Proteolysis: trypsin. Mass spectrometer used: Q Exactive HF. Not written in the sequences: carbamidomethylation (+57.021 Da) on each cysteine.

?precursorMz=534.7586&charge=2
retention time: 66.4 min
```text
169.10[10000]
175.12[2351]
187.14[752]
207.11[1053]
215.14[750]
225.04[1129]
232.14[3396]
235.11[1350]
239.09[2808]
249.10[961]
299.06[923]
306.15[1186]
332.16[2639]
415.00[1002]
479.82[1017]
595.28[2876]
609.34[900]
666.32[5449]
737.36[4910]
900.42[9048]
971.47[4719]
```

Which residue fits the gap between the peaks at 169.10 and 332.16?
Difference 163.06, in line with tyrosine (Y) (residue mass 163.06).

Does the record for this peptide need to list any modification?
None.

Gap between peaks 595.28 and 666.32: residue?
Observed 71.04, residue mass 71.04, matched to alanine (A).

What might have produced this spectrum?
PAYAAYAEGR - 99%

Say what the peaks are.
169.10 → b_2+
175.12 → y_1+
207.11 → int. AY-CO
232.14 → y_2+
235.11 → int. AY
306.15 → int. AYA
332.16 → b_3+
595.28 → y_5+
666.32 → y_6+
737.36 → y_7+
900.42 → y_8+
971.47 → y_9+

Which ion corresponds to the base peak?
m/z 169.10 is identified as b_2+, representing the first 2 residues (PA), charge 1+.